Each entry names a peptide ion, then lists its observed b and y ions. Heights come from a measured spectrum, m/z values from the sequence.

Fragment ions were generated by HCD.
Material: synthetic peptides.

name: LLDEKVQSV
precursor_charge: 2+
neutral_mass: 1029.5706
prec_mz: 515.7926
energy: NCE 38
mz: [917.494,826.467,804.410,698.408,689.383,599.340,560.340,471.245,432.245,342.202,333.177,227.175,205.118,118.086]
intensity: [14.6,2.4,56.1,14.6,24.4,4.9,39.0,17.1,12.2,36.6,39.0,100.0,97.6,73.2]
assignment: ["y_8+","b_7+","y_7+","b_6+","y_6+","b_5+","y_5+","b_4+","y_4+","b_3+","y_3+","b_2+","y_2+","y_1+"]

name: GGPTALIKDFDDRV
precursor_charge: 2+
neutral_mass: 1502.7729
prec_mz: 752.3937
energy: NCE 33
mz: [1191.637,1120.600,1115.573,1007.516,894.432,766.337,723.883,651.310,596.322,497.272,389.214,384.188,313.151,274.187,212.103]
intensity: [41.0,73.0,18.0,100.0,100.0,36.0,33.0,43.0,17.0,51.0,84.0,32.0,23.0,48.0,15.0]
assignment: ["y_10+","y_9+","b_11+","y_8+","y_7+","y_6+","y_13++","y_5+","y_10++","b_6+","y_3+","b_5+","b_4+","y_2+","b_3+"]

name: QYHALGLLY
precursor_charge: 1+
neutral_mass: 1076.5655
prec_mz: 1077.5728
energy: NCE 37
mz: [783.415,670.331,613.309,500.225,429.188,295.165,292.129]
intensity: [4.0,12.0,5.0,22.0,100.0,3.0,2.0]
assignment: ["b_7+","b_6+","b_5+","b_4+","b_3+","y_2+","b_2+"]

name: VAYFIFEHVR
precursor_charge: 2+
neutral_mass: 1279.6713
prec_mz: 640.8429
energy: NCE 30
mz: [1181.610,1110.573,947.510,870.440,800.441,687.357,591.309,555.790,540.289,481.245,474.259,411.246,400.724,344.182,334.176,274.187,175.119,171.113]
intensity: [10.0,28.0,59.0,2.0,79.0,100.0,19.0,35.0,25.0,10.0,21.0,17.0,10.0,3.0,39.0,6.0,24.0,25.0]
assignment: ["y_9+","y_8+","y_7+","b_7+","y_6+","y_5+","y_9++","y_8++","y_4+","b_4+","y_7++","y_3+","y_6++","y_5++","b_3+","y_2+","y_1+","b_2+"]

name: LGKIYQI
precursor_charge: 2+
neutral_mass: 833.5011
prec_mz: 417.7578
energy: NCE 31
mz: [721.424,703.414,664.403,575.355,423.224,412.292,299.208,260.160,171.113,132.102]
intensity: [57.9,30.5,11.6,47.4,21.1,61.0,81.1,18.9,15.8,100.0]
assignment: ["y_6+","b_6+","y_5+","b_5+","y_3+","b_4+","b_3+","y_2+","b_2+","y_1+"]

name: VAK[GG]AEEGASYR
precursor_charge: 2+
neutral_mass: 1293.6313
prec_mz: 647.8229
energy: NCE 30
mz: [1195.570,1124.533,882.395,811.358,742.373,682.315,613.330,598.289,562.770,553.273,496.251,484.288,425.214,413.251,338.182,175.119,171.113]
intensity: [3.0,13.0,100.0,49.0,3.0,25.0,4.0,24.0,56.0,25.0,4.0,9.0,10.0,40.0,3.0,5.0,7.0]
assignment: ["y_10+","y_9+","y_8+","y_7+","b_6+","y_6+","b_5+","y_10++","y_9++","y_5+","y_4+","b_4+","y_3+","b_3+","y_2+","y_1+","b_2+"]

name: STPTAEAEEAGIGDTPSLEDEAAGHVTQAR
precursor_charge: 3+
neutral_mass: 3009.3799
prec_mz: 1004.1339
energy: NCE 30
mz: [1853.862,1681.814,1580.766,1411.657,1363.131,1312.607,1283.597,1277.089,1268.570,1212.567,1177.049,1154.555,1112.527,1048.006,1039.528,1012.488,987.427,983.977,927.435,916.389,910.485,898.924,841.411,839.448,790.887,787.347,768.411,711.390,698.844,587.267,574.331,475.262,455.746,420.228,374.215,286.140,246.156,189.087,175.119]
intensity: [2.6,5.1,28.2,10.3,2.6,7.7,17.9,15.4,7.7,30.8,25.6,25.6,25.6,48.7,28.2,100.0,7.7,23.1,100.0,5.1,20.5,10.3,43.6,28.2,71.8,10.3,38.5,15.4,7.7,5.1,20.5,33.3,2.6,5.1,10.3,5.1,10.3,2.6,12.8]
assignment: ["y_18+","y_16+","y_15+","y_28++","y_27++","y_26++","y_12+","y_25++","b_26++","y_24++","y_23++","y_11+","y_22++","y_21++","y_10+","y_20++","b_10+","y_19++","y_18++","b_9+","y_9+","y_17++","y_16++","y_8+","y_15++","b_8+","y_7+","y_6+","y_13++","b_6+","y_5+","y_4+","y_9++","y_8++","y_3+","b_3+","y_2+","b_2+","y_1+"]

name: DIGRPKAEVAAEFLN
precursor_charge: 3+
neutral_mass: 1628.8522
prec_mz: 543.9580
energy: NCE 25
mz: [966.537,867.468,749.407,738.426,701.378,692.865,667.389,619.330,554.809,519.291,442.241,246.145,229.118,133.061]
intensity: [2.0,3.0,40.0,2.0,2.0,100.0,2.0,48.0,5.0,2.0,11.0,13.0,11.0,100.0]
assignment: ["b_9+","b_8+","b_14++","b_7+","y_13++","b_13++","b_6+","b_12++","b_11++","b_10++","b_4+","y_2+","b_2+","y_1+"]

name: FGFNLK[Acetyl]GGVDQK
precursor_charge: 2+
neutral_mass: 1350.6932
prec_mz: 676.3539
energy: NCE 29
mz: [1204.632,1147.611,1077.536,1000.542,962.509,886.499,806.420,773.415,749.398,603.310,602.820,579.293,574.309,546.288,500.775,489.267,466.208,432.224,390.198,375.203,352.166,275.171,205.097,147.113]
intensity: [11.0,9.0,10.0,33.0,3.0,30.0,3.0,77.0,12.0,100.0,8.0,14.0,25.0,15.0,8.0,3.0,13.0,9.0,17.0,4.0,9.0,27.0,16.0,19.0]
assignment: ["y_11+","y_10+","b_10+","y_9+","b_9+","y_8+","b_7+","y_7+","b_6+","y_6+","y_11++","b_5+","y_10++","y_5+","y_9++","y_4+","b_4+","b_8++","y_3+","b_6++","b_3+","y_2+","b_2+","y_1+"]